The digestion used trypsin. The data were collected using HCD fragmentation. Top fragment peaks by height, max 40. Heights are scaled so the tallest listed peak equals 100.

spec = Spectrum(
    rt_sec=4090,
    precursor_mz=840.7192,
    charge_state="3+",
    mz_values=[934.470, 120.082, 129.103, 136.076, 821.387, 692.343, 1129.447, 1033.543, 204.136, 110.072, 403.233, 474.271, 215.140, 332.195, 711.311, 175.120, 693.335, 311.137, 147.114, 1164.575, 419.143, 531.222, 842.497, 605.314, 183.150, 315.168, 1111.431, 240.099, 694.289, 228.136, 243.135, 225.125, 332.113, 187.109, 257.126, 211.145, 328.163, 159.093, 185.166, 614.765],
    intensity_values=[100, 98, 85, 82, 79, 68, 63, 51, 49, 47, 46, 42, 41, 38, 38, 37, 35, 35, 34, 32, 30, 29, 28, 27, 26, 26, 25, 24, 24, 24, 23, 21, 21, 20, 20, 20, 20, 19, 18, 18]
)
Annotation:
| m/z | ion |
|---|---|
| 147.114 | y1 |
| 204.136 | y2 |
| 332.195 | y3 |
| 403.233 | y4 |
| 474.271 | y5 |
| 605.314 | y6 |
| 692.343 | y7 |
| 821.387 | y8 |
| 934.470 | y9 |
| 1033.543 | y10 |
| 1164.575 | y11 |
| 257.126 | b2 |
| 328.163 | b3 |
| 711.311 | b6 |
| 1129.447 | b10 |
| 129.103 | y1-H2O |
| 187.109 | y2-NH3 |
| 315.168 | y3-NH3 |
| 240.099 | b2-NH3 |
| 311.137 | b3-NH3 |
| 531.222 | b5-NH3 |
| 694.289 | b6-NH3 |
| 1111.431 | b10-H2O |
| 215.140 | int IE-CO |
| 225.125 | int IE-H2O |
| 228.136 | int VQ |
| 243.135 | int IE |
| 332.113 | int SED |
| 419.143 | int SSED |
| 136.076 | imm. Y |
Top candidate: QQAYGYSSEDVQMVIESMAAQGK
Chance of being right: 0.99
Next best: none found
PTMs: none
Molecular formula: C106H166N28O39S2
Precursor error: +2.0 ppm
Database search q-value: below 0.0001
Observed mass: 2519.136 Da
Residues whose order the peaks leave open: Y4-Y6, S7-D10, V11-Q12